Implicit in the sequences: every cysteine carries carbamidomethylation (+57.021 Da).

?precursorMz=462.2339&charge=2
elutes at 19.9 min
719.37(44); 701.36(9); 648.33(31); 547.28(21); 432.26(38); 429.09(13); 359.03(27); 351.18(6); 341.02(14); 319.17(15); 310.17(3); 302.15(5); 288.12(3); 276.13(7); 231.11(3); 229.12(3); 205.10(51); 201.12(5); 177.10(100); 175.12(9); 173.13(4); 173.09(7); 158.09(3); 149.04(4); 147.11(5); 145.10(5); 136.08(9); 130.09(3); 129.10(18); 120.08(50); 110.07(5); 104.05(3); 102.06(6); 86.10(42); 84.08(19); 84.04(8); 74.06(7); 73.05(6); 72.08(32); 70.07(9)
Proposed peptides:
- GFATDIGSR [99%]
Modified residues: none; Molecular formula: C39H62N12O14; Calculated monoisotopic mass: 922.4508 Da; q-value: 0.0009; Protein: Phosphoenolpyruvate-protein phosphotransferase (ptsP, E6MJ15); Position in protein: 177-185; Species: Pseudoramibacter alactolyticus; Neutral mass: 922.453 Da
Ion assignments: 175.12 is y1+ +R | 319.17 is y3+ +GS | 432.26 is y4+ +I | 547.28 is y5+ +D | 648.33 is y6+ +T | 719.37 is y7+ +A | 205.10 is b2+ +GF | 276.13 is b3+ +A | 158.09 is y1-NH3+ | 302.15 is y3-NH3+ | 701.36 is y7-H2O+ | 351.18 is y7-H2O++ | 177.10 is a2+ | 145.10 is int(AT-CO) | 173.09 is int(AT) | 201.12 is int(DI-CO) | 229.12 is int(DI) | 288.12 is int(ATD) | 74.06 is Imm-T | 86.10 is Imm-L/I | 120.08 is Imm-F

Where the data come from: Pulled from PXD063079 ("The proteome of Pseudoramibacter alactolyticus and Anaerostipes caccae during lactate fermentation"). Species listed for the study: Anaerostipes caccae and Pseudoramibacter alactolyticus. Proteins were subjected to digestion with trypsin. Note that the data were acquired on Q Exactive with HCD fragmentation.